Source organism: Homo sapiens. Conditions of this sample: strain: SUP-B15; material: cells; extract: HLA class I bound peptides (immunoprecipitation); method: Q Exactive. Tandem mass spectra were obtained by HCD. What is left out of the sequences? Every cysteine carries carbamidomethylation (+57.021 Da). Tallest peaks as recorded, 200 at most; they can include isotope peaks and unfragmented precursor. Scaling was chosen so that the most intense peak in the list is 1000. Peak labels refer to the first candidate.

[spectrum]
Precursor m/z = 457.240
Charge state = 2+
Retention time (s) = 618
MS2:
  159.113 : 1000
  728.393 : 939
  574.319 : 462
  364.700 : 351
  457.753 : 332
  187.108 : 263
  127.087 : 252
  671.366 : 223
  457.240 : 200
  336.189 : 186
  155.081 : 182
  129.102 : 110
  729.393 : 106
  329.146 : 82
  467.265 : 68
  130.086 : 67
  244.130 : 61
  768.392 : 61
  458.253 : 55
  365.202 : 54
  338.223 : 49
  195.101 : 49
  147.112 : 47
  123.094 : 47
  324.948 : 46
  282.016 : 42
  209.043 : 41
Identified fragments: 147.112 [y1] | 671.366 [y6] | 336.189 [y6++] | 728.393 [y7] | 364.700 [y7++] | 129.102 [y1-H2O] | 130.086 [y1-NH3] | 457.240 [prec++] | 329.146 [internal VNN[+0.9840]] | 365.202 [y7++ M+1] | 729.393 [y7 M+1]
Likeliest peptide: GQGVNN[+0.9840]VPK (0.45); or GQGVN[+0.9840]NVPK (0.35)
These differ only in where the modification sits.
Protein's organism: Homo sapiens
Observed mass: 912.465 Da